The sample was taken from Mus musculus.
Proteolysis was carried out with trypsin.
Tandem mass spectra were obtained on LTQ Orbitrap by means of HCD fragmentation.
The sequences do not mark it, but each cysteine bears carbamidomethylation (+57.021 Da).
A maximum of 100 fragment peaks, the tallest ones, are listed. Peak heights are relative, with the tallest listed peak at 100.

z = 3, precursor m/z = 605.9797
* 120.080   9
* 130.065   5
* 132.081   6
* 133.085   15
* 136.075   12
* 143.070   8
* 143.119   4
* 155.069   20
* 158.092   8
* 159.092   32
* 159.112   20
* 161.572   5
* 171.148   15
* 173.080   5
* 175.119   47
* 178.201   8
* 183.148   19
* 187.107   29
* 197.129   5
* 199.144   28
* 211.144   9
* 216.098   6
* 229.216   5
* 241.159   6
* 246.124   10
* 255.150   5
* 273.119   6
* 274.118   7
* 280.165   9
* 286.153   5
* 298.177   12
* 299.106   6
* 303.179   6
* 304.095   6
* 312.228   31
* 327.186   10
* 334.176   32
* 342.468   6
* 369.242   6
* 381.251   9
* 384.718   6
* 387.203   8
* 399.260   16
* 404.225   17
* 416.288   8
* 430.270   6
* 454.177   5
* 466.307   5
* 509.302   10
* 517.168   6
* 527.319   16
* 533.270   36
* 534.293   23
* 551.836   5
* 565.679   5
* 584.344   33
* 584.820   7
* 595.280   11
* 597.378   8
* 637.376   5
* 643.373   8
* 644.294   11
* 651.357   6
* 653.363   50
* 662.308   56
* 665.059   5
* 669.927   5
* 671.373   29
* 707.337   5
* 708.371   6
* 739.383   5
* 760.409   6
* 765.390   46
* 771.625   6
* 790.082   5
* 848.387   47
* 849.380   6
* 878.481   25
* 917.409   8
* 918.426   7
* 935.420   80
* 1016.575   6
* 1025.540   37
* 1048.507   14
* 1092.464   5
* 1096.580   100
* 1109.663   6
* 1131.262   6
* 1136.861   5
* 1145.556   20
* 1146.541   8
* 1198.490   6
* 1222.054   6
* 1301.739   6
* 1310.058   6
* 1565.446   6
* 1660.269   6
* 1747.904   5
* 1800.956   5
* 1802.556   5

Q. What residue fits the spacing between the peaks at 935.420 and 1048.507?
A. Between the peaks lies a gap of 113.087, matching leucine or isoleucine (L/I), for which the residue mass is 113.084.

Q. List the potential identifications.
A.
  (+28.03)-GLLSQGSPLSWEETQR (0.90)

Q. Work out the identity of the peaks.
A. {"y1-NH3": 158.092, "immonium W": 159.092, "a2": 171.148, "y1": 175.119, "int PL-CO": 183.148, "b2": 199.144, "int PL": 211.144, "int SQ": 216.098, "int SW-CO": 246.124, "int SQG": 273.119, "int SW": 274.118, "int SPL-H2O": 280.165, "y2-NH3": 286.153, "int SPL": 298.177, "y2": 303.179, "b3": 312.228, "b4-H2O": 381.251, "y3-NH3": 387.203, "b4": 399.260, "y3": 404.225, "b5-H2O": 509.302, "b5": 527.319, "y4": 533.270, "b6": 584.344, "a7": 643.373, "y5-H2O": 644.294, "b7-H2O": 653.363, "y5": 662.308, "b7": 671.373, "y6": 848.387, "y7-H2O": 917.409, "y7": 935.420, "y8": 1048.507, "y9": 1145.556}

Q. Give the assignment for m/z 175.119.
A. You are looking at y1 at m/z 175.119, which corresponds to the last residue (R), charge 1+.

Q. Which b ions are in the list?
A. b2, b3, b4, b5, b6 and b7.

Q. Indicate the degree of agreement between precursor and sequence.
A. The deviation from the calculated m/z of 605.9794 is +0.5 ppm.

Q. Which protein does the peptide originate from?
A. Glutamate--cysteine ligase catalytic subunit (Gclc, P97494), residues 2 to 17; the same sequence is also encoded elsewhere (other genes: 1).